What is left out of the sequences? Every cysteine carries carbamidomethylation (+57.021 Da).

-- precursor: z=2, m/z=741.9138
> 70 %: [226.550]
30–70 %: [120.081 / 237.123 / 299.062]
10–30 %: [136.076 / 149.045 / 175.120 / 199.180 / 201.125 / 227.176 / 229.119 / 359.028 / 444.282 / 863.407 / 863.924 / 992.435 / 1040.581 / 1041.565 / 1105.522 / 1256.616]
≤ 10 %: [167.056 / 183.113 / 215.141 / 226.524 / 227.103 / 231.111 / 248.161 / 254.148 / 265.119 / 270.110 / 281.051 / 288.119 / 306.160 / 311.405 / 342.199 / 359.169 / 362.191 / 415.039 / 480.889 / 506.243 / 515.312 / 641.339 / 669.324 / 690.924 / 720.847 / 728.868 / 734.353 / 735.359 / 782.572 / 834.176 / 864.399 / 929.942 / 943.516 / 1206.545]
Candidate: ILDTPELWAPVTK, 99%
PTMs: none
Monoisotopic mass: 1481.8130 Da
Precursor mass error: +0.0 ppm
Backbone bonds with an ion: 7 of 12
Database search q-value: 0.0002
Fragment assignments:
a(2)+: 199.180
b(2)+: 227.176
y(2)+: 248.161
b(3)+: 342.199
y(4)+: 444.282
y(5)+: 515.312
y(8)+: 943.516
y(9)+: 1040.581

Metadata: Sample from Fomitopsis pinicola. The sample was digested using trypsin. Analysis was carried out on Orbitrap Exploris 480.